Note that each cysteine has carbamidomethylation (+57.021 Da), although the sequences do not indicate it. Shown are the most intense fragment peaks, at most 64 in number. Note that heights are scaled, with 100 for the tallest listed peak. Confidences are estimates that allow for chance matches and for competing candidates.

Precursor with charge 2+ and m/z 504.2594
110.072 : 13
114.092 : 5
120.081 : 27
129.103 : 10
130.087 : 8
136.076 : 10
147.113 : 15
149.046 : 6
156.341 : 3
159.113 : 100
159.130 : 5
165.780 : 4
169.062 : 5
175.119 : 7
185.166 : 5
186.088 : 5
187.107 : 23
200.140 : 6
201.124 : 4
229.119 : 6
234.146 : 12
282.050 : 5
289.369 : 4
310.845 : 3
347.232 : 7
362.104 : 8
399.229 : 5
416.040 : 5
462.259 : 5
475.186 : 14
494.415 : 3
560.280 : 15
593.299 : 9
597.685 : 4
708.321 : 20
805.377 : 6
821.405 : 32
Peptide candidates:
- SVLDMDISK [99%]
PTMs: none
Elemental formula: C42H74N10O16S
Monoisotopic mass: 1006.5005 Da
Precursor error: +3.7 ppm
Intensity explained: 64%
Bond coverage: 7 of 8
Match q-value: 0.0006
Peak labels: 159.113 = a2, 821.405 = y7, 187.107 = b2, 708.321 = y6, 147.113 = y1, 475.186 = int. LDMD, 234.146 = y2, 129.103 = y1-H2O, 593.299 = y5, 130.087 = y1-NH3, 362.104 = int. DMD, 347.232 = y3, 229.119 = int. LD, 462.259 = y4, 201.124 = int. IS

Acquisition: The sample: organism: Plasmodium falciparum; strain: NF54; extract: streptavidin pull-down of biotinylated proteins; method: nanoLC-MS/MS Orbitrap Exploris 480 DDA positive mode. Proteins were proteolysed with trypsin. Fragmented using HCD.